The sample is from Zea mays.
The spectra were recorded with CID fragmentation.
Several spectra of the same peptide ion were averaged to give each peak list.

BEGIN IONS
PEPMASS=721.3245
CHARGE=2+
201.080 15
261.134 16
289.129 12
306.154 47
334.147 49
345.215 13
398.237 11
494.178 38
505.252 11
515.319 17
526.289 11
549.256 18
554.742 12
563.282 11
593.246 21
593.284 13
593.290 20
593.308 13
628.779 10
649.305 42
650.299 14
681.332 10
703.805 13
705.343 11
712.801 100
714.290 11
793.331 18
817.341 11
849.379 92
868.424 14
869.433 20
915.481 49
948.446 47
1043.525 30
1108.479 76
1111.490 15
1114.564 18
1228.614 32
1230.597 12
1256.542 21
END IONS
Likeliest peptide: WFC(+57.02)VEAGSSSSPK (almost certain)
Modified residues: carbamidomethylation on C3
Chemical formula: C63H92N16O21S
Explained intensity: 57%
Peak annotations:
- 712.80: p-NH3++
- 849.38: y9+
- 1108.48: y11+
- 334.15: b2+
- 306.15: a2+
- 948.45: y10+
- 649.31: y7+
- 494.18: b3+
- 593.25: b4+
- 793.33: b6+
- 201.08: int(EA)
- 650.30: y7+ isotope
- 554.74: y11++
- 505.25: y5+